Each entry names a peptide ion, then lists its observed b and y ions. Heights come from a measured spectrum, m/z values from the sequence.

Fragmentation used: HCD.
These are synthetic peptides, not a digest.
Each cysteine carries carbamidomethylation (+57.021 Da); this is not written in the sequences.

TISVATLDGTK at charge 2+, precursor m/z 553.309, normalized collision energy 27
MZ 891.478; rel_int 1000; assignment y9 / MZ 804.446; rel_int 100; assignment y8 / MZ 705.378; rel_int 270; assignment y7 / MZ 634.341; rel_int 100; assignment y6 / MZ 533.293; rel_int 30; assignment y5 / MZ 420.209; rel_int 30; assignment y4 / MZ 305.182; rel_int 60; assignment y3 / MZ 302.171; rel_int 80; assignment b3
MZ 215.139; rel_int 410; assignment b2

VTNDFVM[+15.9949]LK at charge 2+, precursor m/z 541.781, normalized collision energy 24
MZ 983.487; rel_int 340; assignment y8 / MZ 936.450; rel_int 10; assignment b8 / MZ 882.439; rel_int 1000; assignment y7 / MZ 823.365; rel_int 10; assignment b7 / MZ 768.396; rel_int 240; assignment y6 / MZ 676.330; rel_int 20; assignment b6 / MZ 653.369; rel_int 200; assignment y5 / MZ 577.262; rel_int 30; assignment b5
MZ 506.301; rel_int 170; assignment y4 / MZ 492.247; rel_int 310; assignment y8 2+ / MZ 441.723; rel_int 120; assignment y7 2+ / MZ 430.193; rel_int 70; assignment b4 / MZ 407.232; rel_int 120; assignment y3 / MZ 315.166; rel_int 20; assignment b3 / MZ 260.197; rel_int 40; assignment y2 / MZ 201.123; rel_int 450; assignment b2
MZ 147.113; rel_int 30; assignment y1

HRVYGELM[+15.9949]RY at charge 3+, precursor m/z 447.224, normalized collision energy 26
MZ 742.363; rel_int 167; assignment b6 / MZ 601.803; rel_int 167; assignment y9 2+ / MZ 598.302; rel_int 333; assignment y4 / MZ 485.218; rel_int 333; assignment y3 / MZ 428.227; rel_int 333; assignment b7 2+ / MZ 371.685; rel_int 1000; assignment b6 2+ / MZ 307.164; rel_int 167; assignment b5 2+ / MZ 278.653; rel_int 333; assignment b4 2+

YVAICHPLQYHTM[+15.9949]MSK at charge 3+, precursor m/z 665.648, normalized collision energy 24
MZ 1251.586; rel_int 50; assignment y10 / MZ 1041.449; rel_int 10; assignment y8 / MZ 916.436; rel_int 60; assignment y15 2+ / MZ 913.391; rel_int 20; assignment y7 / MZ 866.902; rel_int 1000; assignment y14 2+ / MZ 831.383; rel_int 160; assignment y13 2+ / MZ 774.841; rel_int 220; assignment y12 2+ / MZ 750.327; rel_int 30; assignment y6
MZ 744.350; rel_int 20; assignment b6 / MZ 694.826; rel_int 90; assignment y11 2+ / MZ 691.837; rel_int 10; assignment b11 2+ / MZ 626.297; rel_int 70; assignment y10 2+ / MZ 613.268; rel_int 30; assignment y5 / MZ 512.221; rel_int 10; assignment y4 / MZ 447.260; rel_int 20; assignment b4 / MZ 334.176; rel_int 100; assignment b3
MZ 263.139; rel_int 210; assignment b2

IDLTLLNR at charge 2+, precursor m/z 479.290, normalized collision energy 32
MZ 844.489; rel_int 890; assignment y7 / MZ 729.462; rel_int 960; assignment y6 / MZ 616.378; rel_int 1000; assignment y5 / MZ 556.334; rel_int 10; assignment b5 / MZ 515.330; rel_int 630; assignment y4 / MZ 443.250; rel_int 60; assignment b4 / MZ 402.246; rel_int 360; assignment y3 / MZ 342.202; rel_int 70; assignment b3
MZ 289.162; rel_int 110; assignment y2 / MZ 229.118; rel_int 550; assignment b2 / MZ 175.119; rel_int 130; assignment y1

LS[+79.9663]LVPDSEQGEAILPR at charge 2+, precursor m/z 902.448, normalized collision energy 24
MZ 1410.722; rel_int 20; assignment y13 / MZ 1311.654; rel_int 1000; assignment y12 / MZ 1099.574; rel_int 50; assignment y10 / MZ 1012.542; rel_int 30; assignment y9 / MZ 883.500; rel_int 40; assignment y8 / MZ 755.441; rel_int 50; assignment y7 / MZ 705.865; rel_int 30; assignment y13 2+ / MZ 656.331; rel_int 520; assignment y12 2+
MZ 569.377; rel_int 30; assignment y5 / MZ 498.340; rel_int 20; assignment y4 / MZ 493.242; rel_int 250; assignment b4 / MZ 394.174; rel_int 50; assignment b3 / MZ 385.256; rel_int 100; assignment y3 / MZ 281.090; rel_int 20; assignment b2 / MZ 272.172; rel_int 110; assignment y2

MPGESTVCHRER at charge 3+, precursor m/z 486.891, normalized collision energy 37
MZ 757.352; rel_int 40; assignment y5 / MZ 664.312; rel_int 410; assignment y11 2+ / MZ 615.786; rel_int 1000; assignment y10 2+ / MZ 597.322; rel_int 30; assignment y4 / MZ 587.275; rel_int 190; assignment y9 2+ / MZ 522.754; rel_int 260; assignment y8 2+ / MZ 479.238; rel_int 50; assignment y7 2+ / MZ 428.714; rel_int 30; assignment y6 2+
MZ 379.180; rel_int 20; assignment y5 2+ / MZ 304.162; rel_int 40; assignment y2 / MZ 299.164; rel_int 10; assignment y4 2+ / MZ 175.119; rel_int 220; assignment y1

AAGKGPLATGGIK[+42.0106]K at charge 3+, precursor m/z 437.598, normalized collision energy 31
MZ 983.588; rel_int 130; assignment y10 / MZ 926.567; rel_int 50; assignment y9 / MZ 829.514; rel_int 30; assignment y8 / MZ 716.430; rel_int 200; assignment y7 / MZ 666.393; rel_int 270; assignment b8 / MZ 645.393; rel_int 500; assignment y6 / MZ 620.375; rel_int 80; assignment y13 2+ / MZ 595.356; rel_int 430; assignment b7
MZ 584.856; rel_int 130; assignment y12 2+ / MZ 556.345; rel_int 30; assignment y11 2+ / MZ 544.345; rel_int 1000; assignment y5 / MZ 492.298; rel_int 10; assignment y10 2+ / MZ 487.324; rel_int 370; assignment y4 / MZ 482.272; rel_int 90; assignment b6 / MZ 463.787; rel_int 20; assignment y9 2+ / MZ 430.302; rel_int 130; assignment y3
MZ 385.219; rel_int 80; assignment b5 / MZ 328.198; rel_int 70; assignment b4 / MZ 323.200; rel_int 140; assignment y6 2+ / MZ 317.218; rel_int 680; assignment y2 / MZ 298.182; rel_int 30; assignment b7 2+ / MZ 272.676; rel_int 40; assignment y5 2+ / MZ 244.166; rel_int 30; assignment y4 2+ / MZ 241.640; rel_int 60; assignment b6 2+
MZ 215.655; rel_int 10; assignment y3 2+ / MZ 147.113; rel_int 110; assignment y1 / MZ 143.081; rel_int 300; assignment b2

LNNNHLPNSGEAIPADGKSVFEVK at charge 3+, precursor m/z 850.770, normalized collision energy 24
MZ 1374.676; rel_int 300; assignment b13 / MZ 1261.592; rel_int 200; assignment b12 / MZ 1176.626; rel_int 1000; assignment y11 / MZ 922.973; rel_int 150; assignment y18 2+ / MZ 893.509; rel_int 100; assignment y8 / MZ 829.400; rel_int 50; assignment b16 2+ / MZ 706.363; rel_int 250; assignment b6 / MZ 687.842; rel_int 150; assignment b13 2+
MZ 631.300; rel_int 650; assignment b12 2+ / MZ 595.781; rel_int 200; assignment b11 2+ / MZ 593.279; rel_int 50; assignment b5 / MZ 588.817; rel_int 900; assignment y11 2+ / MZ 246.181; rel_int 100; assignment y2